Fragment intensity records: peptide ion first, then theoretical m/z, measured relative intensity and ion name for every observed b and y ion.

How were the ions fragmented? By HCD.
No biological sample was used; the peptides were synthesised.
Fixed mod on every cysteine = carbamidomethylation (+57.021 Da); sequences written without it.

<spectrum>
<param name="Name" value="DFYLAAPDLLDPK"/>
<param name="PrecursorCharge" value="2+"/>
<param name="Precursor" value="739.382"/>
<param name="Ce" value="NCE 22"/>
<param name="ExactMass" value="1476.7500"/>
<mz>147.113 244.166 263.103 359.193 426.166 472.277 526.803 539.250 585.361 608.335 610.287 681.324 700.388 797.440 868.477 939.515 1006.488 1052.599 1119.572 1215.662 1234.599</mz>
<abundance>1 24 26 10 69 1 1 32 1 18 33 34 1 79 71 100 2 36 5 13 5</abundance>
<ion>"y1" "y2" "b2" "y3" "b3" "y4" "y10^2" "b4" "y5" "y11^2" "b5" "b6" "y6" "y7" "y8" "y9" "b9" "y10" "b10" "y11" "b11"</ion>
</spectrum>

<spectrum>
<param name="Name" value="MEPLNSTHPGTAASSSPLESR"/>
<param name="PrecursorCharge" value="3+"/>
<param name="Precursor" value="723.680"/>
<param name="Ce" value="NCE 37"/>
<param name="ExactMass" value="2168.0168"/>
<mz>175.119 261.090 262.151 301.169 391.194 553.278 601.330 630.315 688.362 698.844 775.394 849.906 862.427 906.448 933.464 954.974 1004.501 1105.548 1162.570 1259.623 1396.682</mz>
<abundance>16 27 33 8 6 5 33 12 14 8 19 12 27 8 22 15 19 7 17 100 5</abundance>
<ion>"y1" "b2" "y2" "y5^2" "y3" "y11^2" "y5" "y13^2" "y6" "y14^2" "y7" "y17^2" "y8" "y18^2" "y9" "y19^2" "y10" "y11" "y12" "y13" "y14"</ion>
</spectrum>

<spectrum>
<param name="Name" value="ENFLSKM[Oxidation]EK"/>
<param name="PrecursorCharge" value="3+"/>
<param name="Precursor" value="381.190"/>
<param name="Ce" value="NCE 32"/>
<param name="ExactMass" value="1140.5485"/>
<mz>147.113 212.099 244.093 276.155 319.663 376.205 391.161 423.191 449.739 551.286 638.318 751.402</mz>
<abundance>52 2 4 17 100 33 2 69 12 22 80 15</abundance>
<ion>"y1" "y3^2" "b2" "y2" "y5^2" "y6^2" "b3" "y3" "y7^2" "y4" "y5" "y6"</ion>
</spectrum>

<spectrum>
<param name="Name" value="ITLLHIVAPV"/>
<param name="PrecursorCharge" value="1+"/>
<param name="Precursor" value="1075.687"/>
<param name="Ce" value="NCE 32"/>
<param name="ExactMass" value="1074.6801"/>
<mz>215.139 328.223 441.307 498.329 578.366 635.388 691.450 748.472 790.519 861.556</mz>
<abundance>8 12 10 2 100 4 61 11 29 16</abundance>
<ion>"y2" "b3" "b4" "y5" "b5" "y6" "b6" "y7" "b7" "y8"</ion>
</spectrum>